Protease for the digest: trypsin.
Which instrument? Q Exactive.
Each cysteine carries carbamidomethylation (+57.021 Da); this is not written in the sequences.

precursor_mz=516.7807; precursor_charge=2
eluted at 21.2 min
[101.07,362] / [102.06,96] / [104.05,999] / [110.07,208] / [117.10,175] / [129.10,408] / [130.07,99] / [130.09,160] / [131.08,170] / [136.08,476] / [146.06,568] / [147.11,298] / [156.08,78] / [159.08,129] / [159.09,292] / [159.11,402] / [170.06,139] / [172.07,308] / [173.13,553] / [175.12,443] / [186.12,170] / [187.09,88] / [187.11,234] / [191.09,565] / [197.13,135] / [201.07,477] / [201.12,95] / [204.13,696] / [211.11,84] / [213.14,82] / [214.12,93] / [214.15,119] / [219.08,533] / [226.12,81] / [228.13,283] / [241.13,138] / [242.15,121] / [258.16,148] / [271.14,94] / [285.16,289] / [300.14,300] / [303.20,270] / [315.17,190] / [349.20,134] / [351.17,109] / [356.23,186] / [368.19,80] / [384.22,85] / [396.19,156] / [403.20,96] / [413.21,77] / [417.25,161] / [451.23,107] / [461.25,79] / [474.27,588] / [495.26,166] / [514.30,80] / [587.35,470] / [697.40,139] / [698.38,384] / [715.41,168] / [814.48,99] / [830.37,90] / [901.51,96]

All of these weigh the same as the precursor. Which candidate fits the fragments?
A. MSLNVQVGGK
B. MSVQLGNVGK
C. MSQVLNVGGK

MSVQLGNVGK, option B. Per candidate, the matched b and y ions number 6 for A, 10 for B and 7 for C.

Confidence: 0.99
Identified fragments: immonium M = 104.05; y2 = 204.13; y5 = 474.27; a2 = 191.09; b2 = 219.08; b2-H2O = 201.07; y6 = 587.35; y1-H2O = 129.10; y7-NH3 = 698.38; immonium Q = 101.07; int. GN = 172.07; b3-H2O = 300.14; y1 = 147.11; int. LGN = 285.16; int. VQ = 228.13; y3 = 303.20; y2-NH3 = 187.11; int. SVQ = 315.17; y2-H2O = 186.12; y7 = 715.41; y4 = 417.25; y1-NH3 = 130.09; int. QL = 242.15; int. QL-CO = 214.15; y8 = 814.48; y9 = 901.51; int. GNV = 271.14; int. NV = 214.12; int. LGNV = 384.22; int. QLGN = 413.21